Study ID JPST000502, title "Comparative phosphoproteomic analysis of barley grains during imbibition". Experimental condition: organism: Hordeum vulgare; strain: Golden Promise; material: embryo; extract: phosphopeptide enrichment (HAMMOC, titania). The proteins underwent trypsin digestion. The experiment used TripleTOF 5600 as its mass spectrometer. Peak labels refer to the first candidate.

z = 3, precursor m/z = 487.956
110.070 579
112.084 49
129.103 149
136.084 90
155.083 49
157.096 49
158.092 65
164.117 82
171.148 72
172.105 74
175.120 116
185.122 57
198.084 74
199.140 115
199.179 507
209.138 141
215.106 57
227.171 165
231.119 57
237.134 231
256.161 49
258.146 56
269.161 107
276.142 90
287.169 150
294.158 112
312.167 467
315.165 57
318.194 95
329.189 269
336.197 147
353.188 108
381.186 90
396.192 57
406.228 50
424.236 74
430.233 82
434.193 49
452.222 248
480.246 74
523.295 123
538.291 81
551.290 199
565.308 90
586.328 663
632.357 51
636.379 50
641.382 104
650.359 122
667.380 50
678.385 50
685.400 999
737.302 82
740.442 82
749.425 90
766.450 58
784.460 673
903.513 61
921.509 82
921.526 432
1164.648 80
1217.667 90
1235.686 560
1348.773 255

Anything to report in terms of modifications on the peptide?
No, nothing to report.

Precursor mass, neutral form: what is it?
That works out to 1460.846 Da: (m/z − 1.00728) × 3.

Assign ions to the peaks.
m/z 110.070: H immonium
m/z 129.103: internal GV-CO
m/z 157.096: internal GV
m/z 158.092: y1-NH3
m/z 175.120: y1
m/z 199.179: a2
m/z 209.138: internal VH-CO
m/z 227.171: b2
m/z 237.134: internal VH
m/z 258.146: internal VGT
m/z 294.158: internal GVH
m/z 312.167: y3-NH3
m/z 315.165: internal ASGV
m/z 329.189: y3
m/z 381.186: internal SGVH
m/z 430.233: y4
m/z 586.328: y6
m/z 667.380: y7-H2O
m/z 678.385: b7
m/z 685.400: y7
m/z 766.450: y8-H2O
m/z 784.460: y8
m/z 903.513: y9-H2O
m/z 921.526: y9
m/z 1164.648: y12
m/z 1217.667: y13-H2O
m/z 1235.686: y13
m/z 1348.773: y14

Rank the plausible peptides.
ILASGVHVVVGTPGR
Probability correct: 0.99